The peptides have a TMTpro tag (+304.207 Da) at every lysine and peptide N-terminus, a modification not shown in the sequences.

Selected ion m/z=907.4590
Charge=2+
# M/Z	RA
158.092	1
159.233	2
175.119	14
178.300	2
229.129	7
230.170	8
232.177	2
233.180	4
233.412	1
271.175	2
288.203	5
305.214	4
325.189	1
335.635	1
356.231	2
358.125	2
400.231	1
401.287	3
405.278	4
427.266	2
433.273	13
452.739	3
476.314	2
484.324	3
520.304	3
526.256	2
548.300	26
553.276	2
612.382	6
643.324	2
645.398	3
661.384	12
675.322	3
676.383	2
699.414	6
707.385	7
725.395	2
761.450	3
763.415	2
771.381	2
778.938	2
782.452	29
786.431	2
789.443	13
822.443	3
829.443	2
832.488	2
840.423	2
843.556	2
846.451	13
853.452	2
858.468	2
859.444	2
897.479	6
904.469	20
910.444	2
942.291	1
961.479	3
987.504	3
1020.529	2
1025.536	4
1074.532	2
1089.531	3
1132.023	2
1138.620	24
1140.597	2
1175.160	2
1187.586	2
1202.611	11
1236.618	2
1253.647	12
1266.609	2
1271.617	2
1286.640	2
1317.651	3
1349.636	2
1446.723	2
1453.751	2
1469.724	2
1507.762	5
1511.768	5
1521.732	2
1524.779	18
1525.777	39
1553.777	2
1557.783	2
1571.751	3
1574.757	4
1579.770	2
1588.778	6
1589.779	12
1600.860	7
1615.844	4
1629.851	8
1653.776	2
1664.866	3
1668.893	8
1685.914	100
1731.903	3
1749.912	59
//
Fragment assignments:
158.092  y1-NH3
175.119  y1
271.175  y2-NH3
288.203  y2
305.214  cleaved tag
401.287  y3
405.278  a1
433.273  b1
484.324  y4-CH4SO
520.304  a2
548.300  b2
612.382  y5-CH4SO
661.384  b3
676.383  y5
699.414  y6-CH4SO
761.450  a4
763.415  y6
789.443  b4
846.451  y7-CH4SO
904.469  b5
910.444  y7
961.479  y8-CH4SO
987.504  b6-CH4SO
1074.532  b7-CH4SO
1089.531  y9-CH4SO
1317.651  y11-CH4SO
1349.636  b9-CH4SO
Proposed sequence: QDLQDM[Oxidation]SQM[Oxidation]ILR 0.99
Chemical formula: C68[13C]7H129N19[15N]2O26S2; Monoisotopic mass: 1812.9035 Da; Matched intensity: 26%; Backbone bonds with an ion: 10 of 11; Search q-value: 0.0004; Neutral mass: 1812.903 Da

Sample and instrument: Sample source (organism): Mus musculus. Recorded for this sample: strain: C57BL/6J; genotype: wild type; mixed in run: ages 6, 15, 24 and 30 months. Digestion of the proteins employed trypsin. Recorded on Orbitrap Fusion Lumos.